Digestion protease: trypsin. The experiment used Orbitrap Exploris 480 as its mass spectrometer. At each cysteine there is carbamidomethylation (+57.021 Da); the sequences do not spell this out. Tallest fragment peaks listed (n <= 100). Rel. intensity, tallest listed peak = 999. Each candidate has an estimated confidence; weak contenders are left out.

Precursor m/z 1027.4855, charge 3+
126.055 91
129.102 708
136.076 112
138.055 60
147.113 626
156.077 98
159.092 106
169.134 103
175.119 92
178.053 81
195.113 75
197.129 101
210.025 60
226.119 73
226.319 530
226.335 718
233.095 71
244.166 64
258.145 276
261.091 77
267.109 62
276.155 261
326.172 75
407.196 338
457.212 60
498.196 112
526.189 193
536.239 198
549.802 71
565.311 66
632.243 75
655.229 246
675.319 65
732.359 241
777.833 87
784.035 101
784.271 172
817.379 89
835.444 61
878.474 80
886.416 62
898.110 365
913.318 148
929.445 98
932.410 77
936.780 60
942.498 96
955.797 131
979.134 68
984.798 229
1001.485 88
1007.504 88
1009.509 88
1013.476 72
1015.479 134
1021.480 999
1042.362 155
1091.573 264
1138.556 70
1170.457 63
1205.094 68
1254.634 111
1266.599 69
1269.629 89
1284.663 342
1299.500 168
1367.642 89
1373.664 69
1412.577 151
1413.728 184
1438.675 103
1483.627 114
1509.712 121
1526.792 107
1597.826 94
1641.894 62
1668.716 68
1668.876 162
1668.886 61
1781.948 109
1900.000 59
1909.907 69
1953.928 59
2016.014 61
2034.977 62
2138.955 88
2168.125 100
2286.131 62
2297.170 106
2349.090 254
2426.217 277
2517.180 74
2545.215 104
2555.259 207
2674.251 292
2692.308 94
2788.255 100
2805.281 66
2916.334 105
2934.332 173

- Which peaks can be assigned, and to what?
  y1 147.113
y2 276.155
y3 407.196
y4 536.239
y6 732.359
y8 942.498
y9 2+ 549.802
y11 1284.663
y13 1526.792
y14 1597.826
y15 1668.876
y16 1781.948
y19 2168.125
y20 2297.170
y21 2426.217
y22 2555.259
y23 2692.308
b5 526.189
b6 655.229
b7 784.271
b8 913.318
b9 1042.362
b10 1170.457
b11 1299.500
b12 1412.577
b13 1483.627
b14 2+ 777.833
b19 2138.955
b21 2349.090
b23 2545.215
b24 2674.251
b25 2805.281
b26 2934.332
y1-H2O 129.102
y2-H2O 258.145
y21-NH3 2+ 1205.094
y22-NH3 2+ 1269.629
b25-NH3 2788.255
b26-H2O 2916.334
a5 498.196
parent-H2O 3+ 1021.480
PV-CO internal 169.134
PV internal 197.129
EM-CO internal 233.095
EM internal 261.091
HE internal 267.109
PVE internal 326.172
PVEM internal 457.212

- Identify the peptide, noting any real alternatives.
  ESGDHEEEEKEIAALEGERPLPVEMEK
Est. probability: 0.99

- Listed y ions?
  y1, y2, y3, y4, y6, y8, y9, y11, y13, y14, y15, y16, y19, y20, y21, y22 and y23.

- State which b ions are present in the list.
  b5, b6, b7, b8, b9, b10, b11, b12, b13, b14, b19, b21, b23, b24, b25 and b26.